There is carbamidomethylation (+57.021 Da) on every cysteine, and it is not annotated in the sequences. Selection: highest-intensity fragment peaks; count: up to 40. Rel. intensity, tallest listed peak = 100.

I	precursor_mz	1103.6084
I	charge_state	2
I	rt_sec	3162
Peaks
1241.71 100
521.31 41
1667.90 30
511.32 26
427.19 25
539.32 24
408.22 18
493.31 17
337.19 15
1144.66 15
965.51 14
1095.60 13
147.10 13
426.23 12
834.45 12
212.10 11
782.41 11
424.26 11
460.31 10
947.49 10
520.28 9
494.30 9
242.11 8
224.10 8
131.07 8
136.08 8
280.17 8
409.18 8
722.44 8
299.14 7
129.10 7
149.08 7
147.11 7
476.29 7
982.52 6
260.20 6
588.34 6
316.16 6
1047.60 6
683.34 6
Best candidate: ALGPSLPNSQPPPEVYVSLIK [0.90]
Mods: none
Precursor error: -1.0 ppm
Explained intensity: 75%
Bonds covered: 9 of 20
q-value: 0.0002
Precursor neutral mass: 2205.202 Da
Fragment assignments: y1 at 147.11 | y2 at 260.20 | y4 at 460.31 | y6 at 722.44 | y9 at 1047.60 | y10 at 1144.66 | y11 at 1241.71 | y15 at 1667.90 | y15²⁺ at 834.45 | b5 at 426.23 | b6 at 539.32 | b10 at 965.51 | y1-H2O at 129.10 | b5-H2O at 408.22 | b6-H2O at 521.31 | b10-H2O at 947.49 | a6 at 511.32 | PN internal at 212.10 | GPS-H2O internal at 224.10 | GPS internal at 242.11 | PNS internal at 299.14 | PNSQ internal at 427.19 | PPPEV internal at 520.28 | PPPEVY internal at 683.34 | imm. Y at 136.08

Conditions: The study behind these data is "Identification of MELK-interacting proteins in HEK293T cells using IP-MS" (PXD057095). Taxonomy: Homo sapiens. Experimental condition: strain: HEK293T; material: cell lysate; extract: anti-FLAG immunoprecipitate, 3×FLAG peptide eluate; time: 48 h after transfection. enzyme=trypsin. Which instrument and fragmentation? Q Exactive HF and HCD.